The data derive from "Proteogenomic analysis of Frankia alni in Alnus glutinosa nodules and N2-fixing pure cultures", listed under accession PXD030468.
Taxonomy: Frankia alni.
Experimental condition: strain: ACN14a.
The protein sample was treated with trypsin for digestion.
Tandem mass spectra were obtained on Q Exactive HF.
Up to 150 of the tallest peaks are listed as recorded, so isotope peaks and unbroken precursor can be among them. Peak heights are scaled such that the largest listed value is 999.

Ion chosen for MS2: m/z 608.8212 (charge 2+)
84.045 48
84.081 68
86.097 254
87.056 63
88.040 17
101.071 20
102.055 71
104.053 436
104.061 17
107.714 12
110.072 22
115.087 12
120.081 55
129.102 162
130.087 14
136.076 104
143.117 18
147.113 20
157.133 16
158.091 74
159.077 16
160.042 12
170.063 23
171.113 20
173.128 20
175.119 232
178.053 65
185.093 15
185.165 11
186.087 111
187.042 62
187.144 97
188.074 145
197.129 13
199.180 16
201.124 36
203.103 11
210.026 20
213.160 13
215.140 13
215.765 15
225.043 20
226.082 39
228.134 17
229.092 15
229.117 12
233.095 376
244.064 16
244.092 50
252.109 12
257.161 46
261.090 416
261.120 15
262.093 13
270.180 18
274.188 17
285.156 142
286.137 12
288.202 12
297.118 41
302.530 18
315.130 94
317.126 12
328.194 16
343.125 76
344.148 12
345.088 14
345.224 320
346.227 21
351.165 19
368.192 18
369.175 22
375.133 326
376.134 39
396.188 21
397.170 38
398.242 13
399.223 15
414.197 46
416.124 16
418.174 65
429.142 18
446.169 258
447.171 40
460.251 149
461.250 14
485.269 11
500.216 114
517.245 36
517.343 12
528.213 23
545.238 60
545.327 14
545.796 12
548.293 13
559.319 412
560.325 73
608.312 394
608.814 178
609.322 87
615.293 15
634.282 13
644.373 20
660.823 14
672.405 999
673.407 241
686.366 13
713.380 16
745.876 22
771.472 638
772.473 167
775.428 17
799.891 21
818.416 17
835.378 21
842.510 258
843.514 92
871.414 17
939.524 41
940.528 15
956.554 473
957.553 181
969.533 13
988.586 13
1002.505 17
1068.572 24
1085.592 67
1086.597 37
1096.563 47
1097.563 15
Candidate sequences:
1. MENAVIVDAVR | 99%
Modified residues: none; Elemental formula: C51H89N15O17S; Mass error: -0.3 ppm; Bonds covered: 10 of 10; Measured neutral mass: 1215.628 Da
Peak annotations:
y1	175.12
y2	274.19
y3	345.22
y4	460.25
y5	559.32
y6	672.41
y7	771.47
y8	842.51
y9	956.55
y10	1085.59
b2	261.09
b3	375.13
b4	446.17
b5	545.24
y1-NH3	158.09
y2-NH3	257.16
y3-NH3	328.19
y9-NH3	939.52
y10-NH3	1068.57
b4-NH3	429.14
b5-NH3	528.21
a2	233.10
a4	418.17
a5	517.25
int AV-CO	143.12
int AV	171.11
int VI-CO	185.17
int NA	186.09
int VI	213.16
int EN-H2O	226.08
int EN	244.09
int NAV	285.16
int VDA	286.14
int ENA-H2O	297.12
int ENA	315.13
int NAVI	398.24
int IVDA	399.22
int ENAV	414.20
imm. E-H2O	84.05
imm. L/I	86.10
imm. N	87.06
imm. D	88.04
imm. E	102.06
imm. M	104.05
b2 M+1	262.09
y3 M+1	346.23
b3 M+1	376.13
b4 M+1	447.17
y4 M+1	461.25
y5 M+1	560.33
y6 M+1	673.41
y7 M+1	772.47
y8 M+1	843.51
y9-NH3 M+1	940.53
y9 M+1	957.55
y10 M+1	1086.60